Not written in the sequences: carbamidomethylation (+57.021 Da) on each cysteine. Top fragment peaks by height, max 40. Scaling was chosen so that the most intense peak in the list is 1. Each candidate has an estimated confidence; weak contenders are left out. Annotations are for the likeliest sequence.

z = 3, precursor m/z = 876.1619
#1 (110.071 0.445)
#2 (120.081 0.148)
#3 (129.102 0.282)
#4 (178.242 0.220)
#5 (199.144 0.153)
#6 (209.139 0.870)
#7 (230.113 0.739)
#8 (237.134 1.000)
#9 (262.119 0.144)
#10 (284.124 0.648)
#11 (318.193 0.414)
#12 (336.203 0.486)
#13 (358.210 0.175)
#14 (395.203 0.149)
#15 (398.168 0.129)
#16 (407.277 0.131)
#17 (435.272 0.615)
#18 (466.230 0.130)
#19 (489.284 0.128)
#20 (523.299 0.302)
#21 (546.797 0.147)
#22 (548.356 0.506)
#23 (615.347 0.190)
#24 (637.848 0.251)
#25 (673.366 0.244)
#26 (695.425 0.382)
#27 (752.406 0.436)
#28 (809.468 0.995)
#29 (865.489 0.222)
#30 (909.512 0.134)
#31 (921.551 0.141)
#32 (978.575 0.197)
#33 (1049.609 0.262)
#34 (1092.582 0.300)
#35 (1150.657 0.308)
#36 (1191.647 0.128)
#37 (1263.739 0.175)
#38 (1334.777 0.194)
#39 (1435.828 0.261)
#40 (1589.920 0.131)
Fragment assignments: 230.113 (y2 +PN); 358.210 (y3 +K); 615.347 (y6 +SGL); 752.406 (y7 +H); 865.489 (y8 +I); 978.575 (y9 +L); 1049.609 (y10 +A); 1150.657 (y11 +T); 1263.739 (y12 +L); 1334.777 (y13 +A); 1435.828 (y14 +T); 909.512 (y18++); 237.134 (b2 +HV); 336.203 (b3 +V); 435.272 (b4 +V); 548.356 (b5 +I); 695.425 (b6 +F); 809.468 (b7 +N); 489.284 (b9++ +PA); 1092.582 (b10 +D); 546.797 (b10++); 1191.647 (b11 +V); 318.193 (b3-H2O); 637.848 (b12-H2O++); 673.366 (b13-H2O++); 209.139 (a2); 407.277 (a4); 199.144 (int(VV)); 262.119 (int(FN)); 284.124 (int(PAD)); 395.203 (int(IHSG)); 398.168 (int(NPAD)); 110.071 (imm(H)); 120.081 (imm(F))
Match: HVVVIFNPADVTALTALIHSGLKPN (prob. 0.99)
Mods: none; Monoisotopic mass: 2625.4643 Da; Bond coverage: 19 of 24; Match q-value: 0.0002; Stretches of unproven order: H1-V2, P8-A9, S20-L22, P24-N25

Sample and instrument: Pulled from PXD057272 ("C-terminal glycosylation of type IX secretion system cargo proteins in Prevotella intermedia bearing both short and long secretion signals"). The sample derives from Prevotella intermedia ATCC 25611 = DSM 20706. Proteolysis was carried out with trypsin. Instrument of acquisition: Orbitrap Fusion Lumos.